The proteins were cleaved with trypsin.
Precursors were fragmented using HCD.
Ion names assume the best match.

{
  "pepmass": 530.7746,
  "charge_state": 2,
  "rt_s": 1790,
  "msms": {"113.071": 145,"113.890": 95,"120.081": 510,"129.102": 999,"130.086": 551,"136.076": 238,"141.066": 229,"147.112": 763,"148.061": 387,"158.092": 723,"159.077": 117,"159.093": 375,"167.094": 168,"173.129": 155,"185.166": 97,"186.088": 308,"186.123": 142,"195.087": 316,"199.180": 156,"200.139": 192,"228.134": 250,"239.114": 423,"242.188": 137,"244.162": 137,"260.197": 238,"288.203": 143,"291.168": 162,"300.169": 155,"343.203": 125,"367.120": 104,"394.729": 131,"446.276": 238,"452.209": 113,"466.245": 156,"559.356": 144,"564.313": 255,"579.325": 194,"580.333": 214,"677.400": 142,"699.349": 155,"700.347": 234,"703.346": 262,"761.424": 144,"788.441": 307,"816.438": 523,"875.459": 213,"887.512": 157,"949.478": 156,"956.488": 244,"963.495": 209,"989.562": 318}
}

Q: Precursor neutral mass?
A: The value is 1059.535 Da, the product of (m/z − 1.00728) and 2.

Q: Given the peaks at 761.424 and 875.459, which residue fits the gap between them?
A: The residue mass of asparagine (N) is 114.043, which matches the gap of 114.035.

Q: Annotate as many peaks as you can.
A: y1+ +K at 147.112; y2+ +L at 260.197; y3+ +W at 446.276; y4+ +L at 559.356; y6+ +DS at 761.424; y7+ +N at 875.459; b2+ +NA at 186.088; y1-H2O+ at 129.102; y1-NH3+ at 130.086; y2-H2O+ at 242.188; a2+ at 158.092; immonium W at 159.093

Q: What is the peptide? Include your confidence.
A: NANDSLWLK, confident

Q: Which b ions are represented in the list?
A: b2.

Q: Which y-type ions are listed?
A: y1, y2, y3, y4, y6 and y7.

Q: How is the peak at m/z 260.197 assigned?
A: The ion observed at m/z 260.197 is y2+. It represents the last 2 residues (LK), charge 1+.

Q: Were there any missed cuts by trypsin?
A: Zero.